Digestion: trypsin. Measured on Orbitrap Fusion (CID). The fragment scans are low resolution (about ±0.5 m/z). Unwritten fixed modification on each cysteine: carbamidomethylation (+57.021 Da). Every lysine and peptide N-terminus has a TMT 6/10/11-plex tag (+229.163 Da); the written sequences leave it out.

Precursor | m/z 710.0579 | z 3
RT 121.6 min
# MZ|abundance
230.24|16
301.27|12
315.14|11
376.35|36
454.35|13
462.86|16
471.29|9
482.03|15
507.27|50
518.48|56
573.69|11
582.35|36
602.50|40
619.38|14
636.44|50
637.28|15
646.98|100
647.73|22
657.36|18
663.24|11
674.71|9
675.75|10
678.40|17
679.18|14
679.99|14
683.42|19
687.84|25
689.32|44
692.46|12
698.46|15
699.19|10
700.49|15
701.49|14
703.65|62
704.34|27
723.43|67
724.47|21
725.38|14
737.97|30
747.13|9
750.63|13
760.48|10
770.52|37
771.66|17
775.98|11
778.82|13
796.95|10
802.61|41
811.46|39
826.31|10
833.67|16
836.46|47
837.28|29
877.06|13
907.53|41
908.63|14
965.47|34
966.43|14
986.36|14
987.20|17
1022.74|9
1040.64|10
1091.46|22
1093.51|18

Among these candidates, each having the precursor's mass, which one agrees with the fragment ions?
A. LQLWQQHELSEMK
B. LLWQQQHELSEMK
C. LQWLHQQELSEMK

Candidate C, LQWLHQQELSEMK. Count the b and y ions that match: 15 for A, 15 for B and 20 for C.

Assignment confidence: 99%
Fragment assignments: y1 (376.35); b5^2 or b2-NH3 (454.35); b2 (471.29); y2 (507.27); b6^2 (518.48); b7^2 (582.35); y3 (636.44); y3 13C (637.28); b8^2 (646.98); b3 (657.36); y9^2 (679.99); b9^2 (703.65); precursor-H2O^3 (704.34); y4 (723.43); y4 13C (724.47); b10-H2O^2 (737.97); b10^2 (747.13); b4 (770.52); b4 13C (771.66); b11-H2O^2 (802.61); b11^2 (811.46); y5 (836.46); y5 13C (837.28); b12^2 (877.06); b5 (907.53); b5 13C (908.63); y6 (965.47); y6 13C (966.43); y7 (1093.51)